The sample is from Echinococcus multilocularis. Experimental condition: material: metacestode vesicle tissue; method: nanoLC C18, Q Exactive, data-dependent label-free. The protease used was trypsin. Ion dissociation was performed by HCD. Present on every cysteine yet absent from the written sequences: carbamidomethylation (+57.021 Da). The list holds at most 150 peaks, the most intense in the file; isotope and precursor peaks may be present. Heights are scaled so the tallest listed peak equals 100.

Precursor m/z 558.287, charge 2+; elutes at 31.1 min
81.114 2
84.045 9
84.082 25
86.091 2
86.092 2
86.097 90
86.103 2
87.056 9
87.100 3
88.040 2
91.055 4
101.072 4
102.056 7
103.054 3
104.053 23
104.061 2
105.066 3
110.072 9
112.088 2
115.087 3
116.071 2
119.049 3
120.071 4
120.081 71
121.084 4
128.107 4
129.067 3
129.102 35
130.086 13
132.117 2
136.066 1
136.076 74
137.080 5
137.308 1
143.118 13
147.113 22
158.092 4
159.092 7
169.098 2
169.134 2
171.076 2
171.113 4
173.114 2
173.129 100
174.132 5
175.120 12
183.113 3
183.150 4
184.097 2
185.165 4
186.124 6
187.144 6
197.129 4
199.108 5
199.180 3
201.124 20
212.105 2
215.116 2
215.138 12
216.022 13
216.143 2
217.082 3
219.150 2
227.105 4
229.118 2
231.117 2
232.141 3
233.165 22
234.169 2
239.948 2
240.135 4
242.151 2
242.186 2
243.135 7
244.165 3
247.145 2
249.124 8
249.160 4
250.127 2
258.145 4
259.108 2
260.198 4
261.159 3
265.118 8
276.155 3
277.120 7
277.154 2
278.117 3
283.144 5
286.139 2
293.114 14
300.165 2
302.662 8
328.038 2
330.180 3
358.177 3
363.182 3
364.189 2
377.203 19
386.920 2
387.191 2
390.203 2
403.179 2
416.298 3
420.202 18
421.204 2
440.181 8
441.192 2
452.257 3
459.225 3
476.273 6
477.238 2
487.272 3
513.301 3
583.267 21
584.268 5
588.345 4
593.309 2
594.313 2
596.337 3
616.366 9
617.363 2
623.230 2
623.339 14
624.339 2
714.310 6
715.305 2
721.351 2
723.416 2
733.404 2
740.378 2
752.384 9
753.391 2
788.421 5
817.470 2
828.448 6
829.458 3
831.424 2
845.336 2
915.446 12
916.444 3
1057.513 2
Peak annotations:
147.113,y_1
276.155,y_2
377.203,y_3
476.273,y_4
623.339,y_5
752.384,y_6
915.446,y_7
201.124,b_2
129.102,y_1-H2O
130.086,y_1-NH3
258.145,y_2-H2O
183.113,b_2-H2O
721.351,b_6-H2O
173.129,a_2
219.150,internal FV-CO
247.145,internal FV
249.124,internal EF-CO
249.160,internal LY-CO
259.108,internal EF-H2O
265.118,internal YE-CO
277.120,internal EF
277.154,internal LY
293.114,internal YE
440.181,internal YEF
84.045,Imm-E-H2O
84.082,Imm-K-NH3
86.097,Imm-L/I
102.056,Imm-E
120.081,Imm-F
136.076,Imm-Y
87.100,Imm-L/I 13C
121.084,Imm-F 13C
137.080,Imm-Y 13C
174.132,a_2 13C
250.127,internal EF-CO 13C
624.339,y_5 13C
753.391,y_6 13C
916.444,y_7 13C
Sequence: SLYEFVTEK - confident
Modified residues: none; Chemical formula: C52H78N10O17; Bond coverage: 7 of 8; From protein: fumarate hydratase (EmuJ_000256500, A0A087W2H9); Protein positions: 230-238; Taxon: Echinococcus multilocularis; Order taken from the database: S1-L2
Probably co-isolated: KVGEVTVDMMYGGMR, charge 3, m/z 558.27; its peaks: y_1 175.120, y_3 363.182, y_4 420.202, b_5 513.301, y_5 583.267, y_6 714.310, b_8 828.448